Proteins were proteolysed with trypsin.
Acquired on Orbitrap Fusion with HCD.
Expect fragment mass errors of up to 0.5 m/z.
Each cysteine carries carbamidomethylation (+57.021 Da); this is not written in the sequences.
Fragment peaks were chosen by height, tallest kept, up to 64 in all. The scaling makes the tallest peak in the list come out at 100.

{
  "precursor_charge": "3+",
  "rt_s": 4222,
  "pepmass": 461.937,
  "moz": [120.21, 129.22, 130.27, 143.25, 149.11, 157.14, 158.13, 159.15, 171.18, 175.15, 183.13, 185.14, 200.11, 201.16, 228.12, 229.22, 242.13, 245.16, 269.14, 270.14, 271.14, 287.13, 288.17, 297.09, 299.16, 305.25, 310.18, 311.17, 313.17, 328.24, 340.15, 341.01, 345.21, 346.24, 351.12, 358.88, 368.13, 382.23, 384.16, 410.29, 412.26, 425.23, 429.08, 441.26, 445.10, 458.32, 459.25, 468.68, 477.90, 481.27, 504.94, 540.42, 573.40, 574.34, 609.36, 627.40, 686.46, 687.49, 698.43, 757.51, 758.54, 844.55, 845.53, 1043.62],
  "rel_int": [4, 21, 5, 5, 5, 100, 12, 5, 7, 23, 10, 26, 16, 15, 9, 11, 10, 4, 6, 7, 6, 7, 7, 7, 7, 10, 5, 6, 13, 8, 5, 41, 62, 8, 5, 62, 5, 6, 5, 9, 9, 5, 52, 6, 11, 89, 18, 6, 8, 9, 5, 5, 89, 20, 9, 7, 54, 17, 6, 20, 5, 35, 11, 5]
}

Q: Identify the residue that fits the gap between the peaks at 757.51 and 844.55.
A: The separation is 87.04, consistent with serine (S) at residue mass 87.03.

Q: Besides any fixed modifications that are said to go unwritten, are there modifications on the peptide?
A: No.

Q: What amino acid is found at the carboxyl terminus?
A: The residue is arginine (R).

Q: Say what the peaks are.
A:
- a2 or y1-18, 157.14
- y5, 573.40
- y4, 458.32
- y3, 345.21
- y6, 686.46
- b8-18^2, 341.01
- y8, 844.55
- b2, 185.14
- y1, 175.15
- y5 isotope, 574.34
- y7, 757.51
- y4 isotope, 459.25
- y6 isotope, 687.49
- y8 isotope, 845.53
- b7-18^2, 305.25
- b3, 242.13
- b7-18, 609.36
- b5, 412.26
- y9-18^2, 477.90
- y3-17, 328.24
- b7, 627.40
- y2, 288.17
- b8, 698.43
- y4-17, 441.26
- b6, 540.42
- y7 isotope, 758.54
- y10, 1043.62

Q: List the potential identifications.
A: AIGVAQSALDIGLR 0.99

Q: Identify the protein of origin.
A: Isobutyryl-CoA dehydrogenase (ibd2, Q8RM51), residues 432 to 445; the same sequence is also encoded elsewhere (other genes: 2).

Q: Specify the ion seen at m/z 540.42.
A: The identity of the m/z 540.42 peak is b6: the first 6 residues (AIGVAQ), charge 1+.

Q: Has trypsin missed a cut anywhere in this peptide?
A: There are none.